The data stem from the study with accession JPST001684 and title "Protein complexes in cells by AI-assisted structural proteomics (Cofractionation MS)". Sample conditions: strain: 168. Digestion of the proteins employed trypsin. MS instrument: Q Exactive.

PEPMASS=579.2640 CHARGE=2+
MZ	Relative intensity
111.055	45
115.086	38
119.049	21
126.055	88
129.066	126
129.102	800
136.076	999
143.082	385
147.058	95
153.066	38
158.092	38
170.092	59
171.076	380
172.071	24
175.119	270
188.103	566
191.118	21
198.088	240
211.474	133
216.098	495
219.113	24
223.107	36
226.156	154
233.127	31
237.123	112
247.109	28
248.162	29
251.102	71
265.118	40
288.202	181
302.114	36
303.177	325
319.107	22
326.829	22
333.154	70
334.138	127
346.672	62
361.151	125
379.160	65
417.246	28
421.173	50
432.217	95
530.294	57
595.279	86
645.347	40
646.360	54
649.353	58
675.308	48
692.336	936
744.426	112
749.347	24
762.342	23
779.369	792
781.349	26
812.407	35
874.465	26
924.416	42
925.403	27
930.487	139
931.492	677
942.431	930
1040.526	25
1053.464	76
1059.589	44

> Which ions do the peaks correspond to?
m/z 175.119: y1
m/z 303.177: y2
m/z 432.217: y3
m/z 595.279: y4
m/z 692.336: y5
m/z 346.672: y5^2
m/z 779.369: y6
m/z 942.431: y7
m/z 216.098: b2
m/z 379.160: b3
m/z 158.092: y1-NH3
m/z 675.308: y5-NH3
m/z 762.342: y6-NH3
m/z 924.416: y7-H2O
m/z 925.403: y7-NH3
m/z 198.088: b2-H2O
m/z 361.151: b3-H2O
m/z 188.103: a2
m/z 223.107: internal YS-CO
m/z 237.123: internal TY-CO
m/z 247.109: internal TY-H2O
m/z 251.102: internal YS
m/z 265.118: internal TY
m/z 421.173: internal YEQ
m/z 136.076: Imm-Y

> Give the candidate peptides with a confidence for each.
NTYSPYEQR
Certainty: 99%
Alternative assignments: n/a

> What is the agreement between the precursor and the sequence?
-1.3 ppm, based on a calculated m/z of 579.2647.

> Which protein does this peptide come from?
Uncharacterized protein YwcH (ywcH, P39606), residues 267 to 275.

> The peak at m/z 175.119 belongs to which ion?
m/z 175.119 corresponds to y1, i.e. the last residue (R), charge 1+.

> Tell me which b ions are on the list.
b2 and b3.